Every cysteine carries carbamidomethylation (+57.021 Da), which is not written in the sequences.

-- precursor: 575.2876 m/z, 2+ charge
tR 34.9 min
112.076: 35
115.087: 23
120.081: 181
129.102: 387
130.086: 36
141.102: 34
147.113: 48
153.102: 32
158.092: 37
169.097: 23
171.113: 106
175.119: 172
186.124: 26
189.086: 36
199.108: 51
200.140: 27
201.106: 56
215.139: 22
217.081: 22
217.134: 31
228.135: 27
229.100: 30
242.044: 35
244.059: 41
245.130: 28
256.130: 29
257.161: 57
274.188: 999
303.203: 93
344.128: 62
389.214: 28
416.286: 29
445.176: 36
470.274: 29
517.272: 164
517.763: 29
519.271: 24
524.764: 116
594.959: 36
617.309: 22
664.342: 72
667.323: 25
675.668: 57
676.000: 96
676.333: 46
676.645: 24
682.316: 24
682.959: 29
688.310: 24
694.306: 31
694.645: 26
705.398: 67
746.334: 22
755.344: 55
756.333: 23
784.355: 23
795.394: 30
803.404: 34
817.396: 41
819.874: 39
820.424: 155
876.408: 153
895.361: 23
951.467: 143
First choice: TPMDMGTIK[Formyl]K, good, 90%
Molecular formula: C48H84N12O16S2
Mass error: +3.2 ppm
Explained intensity: 30%
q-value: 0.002
Protein: Bromodomain-containing protein 4 (BRD4, O60885)
Position in protein: 103-112
Measured neutral mass: 1148.561 Da
Residues whose order the peaks leave open: M5-T7
Annotated peaks:
129.102 y1-H2O
820.424 y7
951.467 y8
524.764 y9++
171.113 a2
303.203 y2
705.398 y6
344.128 internal-PMD
199.108 b2
147.113 y1
445.176 b4
130.086 y1-NH3
803.404 y7-NH3
416.286 y3

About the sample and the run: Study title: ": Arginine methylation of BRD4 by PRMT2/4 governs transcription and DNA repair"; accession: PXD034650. Taxon: Homo sapiens. Recorded for this sample: strain: HEK293T; material: Myc-BRD4 immunoprecipitate gel band; genotype: overexpression of Myc-BRD4. Proteins were digested with trypsin. Recorded with HCD fragmentation (instrument: Orbitrap Fusion Lumos).